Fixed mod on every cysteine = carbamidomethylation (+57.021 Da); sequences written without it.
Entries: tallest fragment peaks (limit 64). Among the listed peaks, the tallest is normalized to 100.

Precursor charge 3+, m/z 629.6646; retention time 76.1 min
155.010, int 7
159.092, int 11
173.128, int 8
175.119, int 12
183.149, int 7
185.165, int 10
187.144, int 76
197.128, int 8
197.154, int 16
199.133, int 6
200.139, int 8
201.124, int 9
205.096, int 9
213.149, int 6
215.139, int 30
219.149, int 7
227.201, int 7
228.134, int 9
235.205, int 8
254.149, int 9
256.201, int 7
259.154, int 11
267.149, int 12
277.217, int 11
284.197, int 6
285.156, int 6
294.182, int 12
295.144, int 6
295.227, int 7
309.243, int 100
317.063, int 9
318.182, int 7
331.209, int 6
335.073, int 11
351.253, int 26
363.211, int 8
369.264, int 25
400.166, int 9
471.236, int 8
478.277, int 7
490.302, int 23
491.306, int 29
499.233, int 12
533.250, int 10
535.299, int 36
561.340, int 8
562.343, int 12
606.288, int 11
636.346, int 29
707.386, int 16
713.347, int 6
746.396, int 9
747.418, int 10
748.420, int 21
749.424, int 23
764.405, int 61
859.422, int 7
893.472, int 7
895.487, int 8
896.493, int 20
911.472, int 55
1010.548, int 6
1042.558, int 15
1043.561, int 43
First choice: SSFNGIVATVFGATGFVGR
Reliability: almost certain, 99%
Mods: none
Formula: C86H131N23O25
Monoisotopic mass: 1885.9686 Da
Matched intensity: 25%
Precursor neutral mass: 1885.972 Da
Order taken from the database: S1-I6, V7-T9, V17-G18
Labelled peaks: 175.119 (y1), 284.197 (internal IVA), 285.156 (internal NGI), 331.209 (y3), 478.277 (y4), 535.299 (y5), 606.288 (b6), 636.346 (y6), 707.386 (y7), 746.396 (y8-H2O), 764.405 (y8), 911.472 (y9), 1010.548 (y10)

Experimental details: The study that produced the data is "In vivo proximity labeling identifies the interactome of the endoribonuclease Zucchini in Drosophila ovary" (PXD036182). The analysed material came from Drosophila melanogaster. Experimental condition: material: ovary; genotype: transgenic Zucchini-TurboID; treatment: bait: Zucchini-TurboID; extract: streptavidin-enriched biotinylated peptides. Digestion was done with trypsin. Acquisition: HCD on Orbitrap Eclipse.